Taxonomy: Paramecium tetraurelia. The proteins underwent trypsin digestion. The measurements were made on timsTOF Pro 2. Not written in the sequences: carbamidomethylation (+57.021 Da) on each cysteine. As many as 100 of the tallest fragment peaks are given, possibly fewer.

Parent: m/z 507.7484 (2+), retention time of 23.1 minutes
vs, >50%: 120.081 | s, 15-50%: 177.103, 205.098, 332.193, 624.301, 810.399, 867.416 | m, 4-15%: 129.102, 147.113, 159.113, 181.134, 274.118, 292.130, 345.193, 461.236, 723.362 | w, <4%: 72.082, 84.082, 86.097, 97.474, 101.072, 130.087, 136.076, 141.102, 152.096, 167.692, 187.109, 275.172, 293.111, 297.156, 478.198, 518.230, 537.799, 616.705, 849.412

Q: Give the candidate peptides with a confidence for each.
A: FGSVYEGQK, 0.99

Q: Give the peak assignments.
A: 147.113 [y1] | 275.172 [y2] | 332.193 [y3] | 461.236 [y4] | 624.301 [y5] | 723.362 [y6] | 810.399 [y7] | 867.416 [y8] | 205.098 [b2] | 292.130 [b3] | 129.102 [y1-18] | 130.087 [y1-17] | 849.412 [y8-18] | 274.118 [b3-18] | 177.103 [a2] | 159.113 [int SV-28] | 187.109 [int SV] | 293.111 [int YE] | 72.082 [immonium V] | 84.082 [immonium K-17] | 101.072 [immonium Q] | 120.081 [immonium F] | 136.076 [immonium Y]

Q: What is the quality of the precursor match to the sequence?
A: The theoretical value, m/z 507.7482, yields a relative error of +0.4 ppm.

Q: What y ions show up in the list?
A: y1, y2, y3, y4, y5, y6, y7 and y8.